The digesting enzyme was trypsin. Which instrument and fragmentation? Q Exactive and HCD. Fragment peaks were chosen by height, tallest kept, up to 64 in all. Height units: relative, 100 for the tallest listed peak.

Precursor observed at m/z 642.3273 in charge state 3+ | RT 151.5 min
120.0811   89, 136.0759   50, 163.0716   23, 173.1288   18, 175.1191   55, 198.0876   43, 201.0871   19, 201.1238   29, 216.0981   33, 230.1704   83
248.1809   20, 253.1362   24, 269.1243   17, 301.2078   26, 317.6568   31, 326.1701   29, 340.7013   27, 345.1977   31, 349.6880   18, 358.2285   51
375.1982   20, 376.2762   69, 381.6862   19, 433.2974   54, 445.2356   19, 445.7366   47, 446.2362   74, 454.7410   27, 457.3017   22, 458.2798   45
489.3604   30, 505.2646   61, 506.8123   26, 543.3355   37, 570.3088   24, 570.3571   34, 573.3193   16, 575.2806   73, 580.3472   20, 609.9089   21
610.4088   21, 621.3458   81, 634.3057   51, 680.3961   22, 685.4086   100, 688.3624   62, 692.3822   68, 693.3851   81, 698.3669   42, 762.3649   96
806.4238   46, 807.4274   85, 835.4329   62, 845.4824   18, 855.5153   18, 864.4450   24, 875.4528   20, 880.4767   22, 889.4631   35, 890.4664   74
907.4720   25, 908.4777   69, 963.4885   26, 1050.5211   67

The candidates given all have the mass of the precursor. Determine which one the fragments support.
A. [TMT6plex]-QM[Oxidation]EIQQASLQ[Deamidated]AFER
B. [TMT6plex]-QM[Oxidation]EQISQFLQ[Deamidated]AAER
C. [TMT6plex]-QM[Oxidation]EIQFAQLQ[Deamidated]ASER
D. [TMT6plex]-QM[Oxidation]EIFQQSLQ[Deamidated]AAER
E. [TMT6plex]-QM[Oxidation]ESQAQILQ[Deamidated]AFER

B fits best.

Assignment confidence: firm, 99%
Ion assignments: Imm-F 120.0811, y1+ 175.1191, cleaved tag 230.1704, b1+ 358.2285, y3+ 375.1982, y4+ 446.2362, b2+ 505.2646, b3-CH4SO+ 570.3088, y5+ 575.2806, b3+ 634.3057, y6+ 688.3624, b4-CH4SO+ 698.3669, b4+ 762.3649, y7+ 835.4329, b5+ 875.4528, y8+ 963.4885, y9+ 1050.5211